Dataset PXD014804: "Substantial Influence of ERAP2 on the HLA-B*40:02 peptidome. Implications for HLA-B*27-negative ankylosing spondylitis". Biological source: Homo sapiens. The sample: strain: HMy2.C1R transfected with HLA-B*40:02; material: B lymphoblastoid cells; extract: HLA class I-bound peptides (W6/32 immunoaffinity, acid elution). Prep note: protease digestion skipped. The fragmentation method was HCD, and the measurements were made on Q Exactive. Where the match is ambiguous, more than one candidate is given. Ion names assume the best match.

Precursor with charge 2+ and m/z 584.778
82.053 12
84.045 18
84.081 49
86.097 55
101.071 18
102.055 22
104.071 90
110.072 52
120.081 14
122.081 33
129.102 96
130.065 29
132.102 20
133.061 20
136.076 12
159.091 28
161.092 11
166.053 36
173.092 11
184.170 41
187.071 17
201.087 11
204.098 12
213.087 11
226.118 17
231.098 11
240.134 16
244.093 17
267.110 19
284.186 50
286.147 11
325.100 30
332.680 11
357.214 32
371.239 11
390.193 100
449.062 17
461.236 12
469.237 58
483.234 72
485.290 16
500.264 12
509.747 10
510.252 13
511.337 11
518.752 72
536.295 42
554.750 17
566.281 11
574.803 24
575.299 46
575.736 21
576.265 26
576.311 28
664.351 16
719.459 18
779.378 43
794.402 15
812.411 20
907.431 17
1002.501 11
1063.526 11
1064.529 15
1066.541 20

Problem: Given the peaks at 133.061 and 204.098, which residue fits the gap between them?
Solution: The separation is 71.037, consistent with alanine (A) at residue mass 71.037.

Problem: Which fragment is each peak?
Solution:
133.061 → y1 +N
204.098 → y2 +A
536.295 → b4
664.351 → b5 +Q
332.680 → b5²⁺
779.378 → b6 +D
390.193 → b6²⁺
483.234 → b7²⁺ +W
518.752 → b8²⁺ +A
187.071 → y2-NH3
509.747 → b8-H2O²⁺
371.239 → a3
576.265 → precursor-NH3²⁺
84.045 → imm(E-H2O)
86.097 → imm(L/I)
101.071 → imm(Q)
102.055 → imm(E)
110.072 → imm(H)
159.091 → imm(W)
510.252 → b8-H2O²⁺+i

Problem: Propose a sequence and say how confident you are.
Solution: REIHQDWAN
Confidence: high
Runners-up: none close